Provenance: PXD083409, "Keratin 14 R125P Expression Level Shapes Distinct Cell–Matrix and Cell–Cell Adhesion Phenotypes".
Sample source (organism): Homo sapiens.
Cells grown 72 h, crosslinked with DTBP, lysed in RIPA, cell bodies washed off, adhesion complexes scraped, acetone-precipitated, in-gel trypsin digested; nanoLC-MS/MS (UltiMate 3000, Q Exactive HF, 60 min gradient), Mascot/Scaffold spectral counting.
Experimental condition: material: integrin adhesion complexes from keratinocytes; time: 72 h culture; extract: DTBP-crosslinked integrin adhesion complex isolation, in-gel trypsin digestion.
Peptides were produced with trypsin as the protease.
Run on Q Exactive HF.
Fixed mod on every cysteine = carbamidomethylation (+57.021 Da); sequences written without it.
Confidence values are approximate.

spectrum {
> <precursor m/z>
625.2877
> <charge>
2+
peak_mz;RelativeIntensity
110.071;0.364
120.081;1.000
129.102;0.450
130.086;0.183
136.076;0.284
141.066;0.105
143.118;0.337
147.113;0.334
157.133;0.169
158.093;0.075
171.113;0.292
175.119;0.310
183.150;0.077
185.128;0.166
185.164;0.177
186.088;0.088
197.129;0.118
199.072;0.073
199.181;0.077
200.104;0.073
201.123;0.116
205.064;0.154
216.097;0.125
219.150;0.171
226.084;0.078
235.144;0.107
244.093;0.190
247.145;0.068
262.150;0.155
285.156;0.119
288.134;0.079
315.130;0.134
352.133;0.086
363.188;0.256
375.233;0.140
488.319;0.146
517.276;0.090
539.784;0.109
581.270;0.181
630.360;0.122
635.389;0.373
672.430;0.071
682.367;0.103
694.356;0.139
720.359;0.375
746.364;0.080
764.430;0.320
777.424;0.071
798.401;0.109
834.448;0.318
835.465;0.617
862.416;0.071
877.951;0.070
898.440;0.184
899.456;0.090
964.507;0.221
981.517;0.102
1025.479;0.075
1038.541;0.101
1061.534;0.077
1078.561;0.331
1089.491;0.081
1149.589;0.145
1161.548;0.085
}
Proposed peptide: M[+15.9949]GFGFLSM[+15.9949]TAR
Confidence: high
Other possibilities: none in contention
Formula: C54H84N14O16S2
Precursor error: -1.8 ppm
Matched intensity: 27%
Bond coverage: 5 of 10
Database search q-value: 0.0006
Protein: Protein lin-28 homolog A (LIN28A, Q9H9Z2)
Location: 51-61
Species: Homo sapiens
Order not shown by the fragments: M1-G2, G4-F5, S7-A10
Peaks accounted for: imm(F) at 120.081, b2-CH4SO at 141.066, y1-NH3 at 158.093, y1 at 175.119, b2 at 205.064, b3-CH4SO at 288.134, b3 at 352.133, y5-CH4SO at 517.276, y5 at 581.270, y6-CH4SO at 630.360, y6 at 694.356, y7-CH4SO at 777.424, y8-CH4SO at 834.448, y8 at 898.440, y9-CH4SO at 981.517, y10-CH4SO at 1038.541